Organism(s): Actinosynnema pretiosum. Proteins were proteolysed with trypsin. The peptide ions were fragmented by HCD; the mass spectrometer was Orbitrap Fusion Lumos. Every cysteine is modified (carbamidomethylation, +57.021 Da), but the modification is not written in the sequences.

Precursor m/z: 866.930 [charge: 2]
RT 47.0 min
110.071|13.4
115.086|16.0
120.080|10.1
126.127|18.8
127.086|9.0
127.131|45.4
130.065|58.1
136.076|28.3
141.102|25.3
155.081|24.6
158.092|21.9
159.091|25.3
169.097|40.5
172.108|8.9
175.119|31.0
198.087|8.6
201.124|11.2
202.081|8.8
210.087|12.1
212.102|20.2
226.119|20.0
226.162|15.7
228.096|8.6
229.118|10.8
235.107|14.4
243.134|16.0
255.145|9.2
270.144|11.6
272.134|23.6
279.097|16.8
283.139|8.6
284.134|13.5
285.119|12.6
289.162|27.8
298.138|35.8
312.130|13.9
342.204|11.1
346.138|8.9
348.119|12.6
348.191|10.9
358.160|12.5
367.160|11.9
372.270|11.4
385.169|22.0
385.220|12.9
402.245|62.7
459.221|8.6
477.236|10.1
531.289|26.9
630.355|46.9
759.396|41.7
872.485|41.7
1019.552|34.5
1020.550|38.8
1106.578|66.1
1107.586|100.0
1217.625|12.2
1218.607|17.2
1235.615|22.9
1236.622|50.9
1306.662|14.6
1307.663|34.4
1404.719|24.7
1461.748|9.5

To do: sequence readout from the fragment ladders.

With a charge of 2+, the precursor at m/z 866.930 amounts to 1731.845 Da as a neutral molecule.

The y-ion series, read from the C-terminus, with a start of 19.018 (water plus a proton):
y1 175.119: +156.101 = R
y(n) 289.162: +114.043 = maybe N, or G + G
y(n) 402.245: +113.083 = L/I
y(n) 531.289: +129.044 = E
y(n) 630.355: +99.066 = V
y(n) 759.396: +129.041 = E
y(n) 872.485: +113.089 = L/I
y(n) 1019.552: +147.067 = F
y(n) 1106.578: +87.026 = S
y(n) 1235.615: +129.037 = E
y(n) 1306.662: +71.047 = A
Last y ion to whole peptide (MH+): 426.19 = an open gap

These steps get as far as (426.19 Da)AESFLEVEL(114.043 Da)R, leaving the gaps open. L stands for leucine or isoleucine, which have the same mass.

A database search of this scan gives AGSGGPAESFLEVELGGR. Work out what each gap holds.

AGSGGP weighs 426.186, for the gap of 426.19.
GG weighs 114.043, for the gap of 114.043.
Total: 1731.843 Da calculated, 1731.845 Da from the precursor.

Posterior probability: 99%
Ion assignments:
y(10): 1106.578
y(4): 402.245
y(6): 630.355
y(7): 759.396
y(8): 872.485
y(9) M+1: 1020.550
int(PAE): 298.138
y(9): 1019.552
y(1): 175.119
y(3): 289.162
y(5): 531.289
y(3)-NH3: 272.134
y(11): 1235.615
int(PAES): 385.169
y(1)-NH3: 158.092
int(GGP): 212.102
int(GPA): 226.119
y(11)-NH3: 1218.607
y(12): 1306.662
b(5)-H2O: 312.130
y(4)-NH3: 385.220
int(EVE): 358.160
y(11)-H2O: 1217.625
int(LEV): 342.204
int(SFL): 348.191
immonium F: 120.080
int(ESFL): 477.236
int(GSG): 202.081
b(3)-H2O: 198.087
int(GGPA): 283.139